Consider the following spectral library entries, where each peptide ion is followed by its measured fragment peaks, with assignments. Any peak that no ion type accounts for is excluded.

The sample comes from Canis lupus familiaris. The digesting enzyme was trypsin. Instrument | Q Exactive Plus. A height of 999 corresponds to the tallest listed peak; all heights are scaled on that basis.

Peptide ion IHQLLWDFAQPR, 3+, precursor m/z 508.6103
101.0715,146 <immonium Q>
110.0715,726 <immonium H>
120.0809,999 <immonium F>
159.0915,707 <immonium W>
175.1187,298 <y1>
251.1499,289 <b2>
255.1448,163 <y2-NH3>
272.1707,185 <y2>
379.2079,364 <b3>
471.2681,212 <y4>
492.2940,159 <b4>
618.3309,207 <y5>
733.3601,139 <y6>
Confidence: 0.99

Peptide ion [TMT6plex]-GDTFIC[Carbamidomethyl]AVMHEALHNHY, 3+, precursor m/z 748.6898
104.0530,50 <immonium M>
110.0715,999 <immonium H>
120.0809,275 <immonium F>
133.0430,200 <immonium C(cam)>
136.0756,139 <immonium Y>
230.1699,251 <tag ion>
252.1088,110 <internal HN>
267.1085,50 <internal HE>
269.1063,55 <internal MH>
319.1403,120 <y2>
402.2178,64 <b2>
503.2682,109 <b3>
570.2408,40 <y4>
622.3367,60 <a4>
650.3333,295 <b4>
745.8561,116 <b11 2+>
763.4178,150 <b5>
781.3716,73 <b12 2+>
837.9102,51 <b13 2+>
923.4484,107 <b6>
963.4581,39 <b15 2+>
994.4837,146 <b7>
1020.4678,45 <y8>
1093.5565,96 <b8>
1224.5863,67 <b9>
Confidence: 0.99

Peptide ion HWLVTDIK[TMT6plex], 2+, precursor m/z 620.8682
110.0715,999 <immonium H>
159.0915,251 <immonium W>
230.1700,920 <tag ion>
296.1506,491 <a2>
324.1453,542 <b2>
376.2755,573 <y1>
419.2192,173 <b3-H2O>
437.2285,78 <b3>
489.3614,334 <y2>
604.3868,98 <y3>
705.4335,277 <y4>
804.5018,230 <y5>
917.5856,267 <y6>
Confidence: 0.99